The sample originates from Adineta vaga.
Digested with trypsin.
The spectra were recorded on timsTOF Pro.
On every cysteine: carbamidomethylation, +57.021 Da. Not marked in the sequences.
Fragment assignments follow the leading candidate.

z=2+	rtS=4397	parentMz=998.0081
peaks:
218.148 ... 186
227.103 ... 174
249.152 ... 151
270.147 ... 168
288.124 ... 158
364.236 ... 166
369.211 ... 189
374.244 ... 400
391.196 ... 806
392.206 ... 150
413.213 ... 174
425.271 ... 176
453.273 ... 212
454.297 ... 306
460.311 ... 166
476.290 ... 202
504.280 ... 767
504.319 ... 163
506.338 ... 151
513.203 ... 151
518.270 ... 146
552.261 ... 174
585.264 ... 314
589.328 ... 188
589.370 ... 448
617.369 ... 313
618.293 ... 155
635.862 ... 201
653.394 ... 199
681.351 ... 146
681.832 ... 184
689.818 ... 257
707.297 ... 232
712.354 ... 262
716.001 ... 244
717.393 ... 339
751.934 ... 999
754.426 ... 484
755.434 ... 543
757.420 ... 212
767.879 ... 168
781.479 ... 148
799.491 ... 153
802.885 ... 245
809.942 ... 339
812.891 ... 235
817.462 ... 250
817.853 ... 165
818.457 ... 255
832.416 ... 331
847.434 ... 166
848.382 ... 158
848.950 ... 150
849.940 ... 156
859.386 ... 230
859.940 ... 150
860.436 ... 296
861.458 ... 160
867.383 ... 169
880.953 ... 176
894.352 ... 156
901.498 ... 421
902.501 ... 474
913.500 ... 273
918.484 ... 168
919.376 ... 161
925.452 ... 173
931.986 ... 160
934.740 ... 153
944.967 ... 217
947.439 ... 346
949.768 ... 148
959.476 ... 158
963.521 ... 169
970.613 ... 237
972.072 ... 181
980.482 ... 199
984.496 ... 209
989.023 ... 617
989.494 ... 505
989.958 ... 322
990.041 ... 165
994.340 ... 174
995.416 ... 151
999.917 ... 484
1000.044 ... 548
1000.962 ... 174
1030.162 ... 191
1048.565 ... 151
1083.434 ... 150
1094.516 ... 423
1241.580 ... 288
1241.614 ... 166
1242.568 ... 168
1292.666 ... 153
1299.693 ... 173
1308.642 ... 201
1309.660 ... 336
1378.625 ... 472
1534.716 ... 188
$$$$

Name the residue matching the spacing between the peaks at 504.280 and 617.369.
Here the gap is 113.089, a match for leucine or isoleucine (L/I) with its residue mass of 113.084.

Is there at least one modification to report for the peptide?
None to report.

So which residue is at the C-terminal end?
Lysine, symbol K.

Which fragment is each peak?
374.24 is y3 +VQK | 589.33 is y5 +QS | 717.39 is y6 +Q | 832.42 is y7 +D | 947.44 is y8 +D | 1094.52 is y9 +F | 1241.58 is y10 +F | 1378.63 is y11 +H | 689.82 is y11++ | 859.94 is y14++ +NLI | 391.20 is b3 +LYN | 504.28 is b4 +L | 617.37 is b5 +I | 754.43 is b6 +H | 901.50 is b7 +F | 1048.57 is b8 +F | 1534.72 is b12 | 767.88 is b12++ | 802.89 is b13-NH3++ | 476.29 is a4 | 589.37 is a5 | 989.49 is precursor-NH3++ | 364.24 is internal LIH | 860.44 is y14++ iso1 | 902.50 is b7 iso1

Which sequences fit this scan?
LYNLIHFFDDQQSVQK, almost certain, 99%

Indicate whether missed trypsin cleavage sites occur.
The peptide contains none.

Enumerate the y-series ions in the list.
y3, y5, y6, y7, y8, y9, y10, y11 and y14.